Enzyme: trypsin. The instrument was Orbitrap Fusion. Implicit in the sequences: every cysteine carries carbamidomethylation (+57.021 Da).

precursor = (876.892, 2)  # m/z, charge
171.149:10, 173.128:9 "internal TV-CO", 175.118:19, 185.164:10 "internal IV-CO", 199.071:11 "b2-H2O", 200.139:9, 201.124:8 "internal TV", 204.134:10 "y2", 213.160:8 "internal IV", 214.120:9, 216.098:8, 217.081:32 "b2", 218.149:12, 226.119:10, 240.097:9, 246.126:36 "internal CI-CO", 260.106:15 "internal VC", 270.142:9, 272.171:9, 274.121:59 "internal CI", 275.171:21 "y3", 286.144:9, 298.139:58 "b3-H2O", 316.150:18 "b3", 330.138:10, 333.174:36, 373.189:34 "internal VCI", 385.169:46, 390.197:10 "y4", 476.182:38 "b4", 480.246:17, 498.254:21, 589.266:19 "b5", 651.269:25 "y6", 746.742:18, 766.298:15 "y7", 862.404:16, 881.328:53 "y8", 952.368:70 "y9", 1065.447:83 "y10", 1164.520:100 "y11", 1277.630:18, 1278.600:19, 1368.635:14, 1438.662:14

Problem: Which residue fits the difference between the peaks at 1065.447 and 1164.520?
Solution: That is a gap of 99.073, so it matches valine (V) (residue mass 99.068).

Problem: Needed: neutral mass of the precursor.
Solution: Computed: 1751.769 Da. Method: (m/z − 1.00728) × 2.

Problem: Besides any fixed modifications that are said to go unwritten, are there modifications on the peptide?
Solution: Negative.

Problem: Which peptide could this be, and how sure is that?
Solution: DTVCIVLADDTCDAGK, probability 99%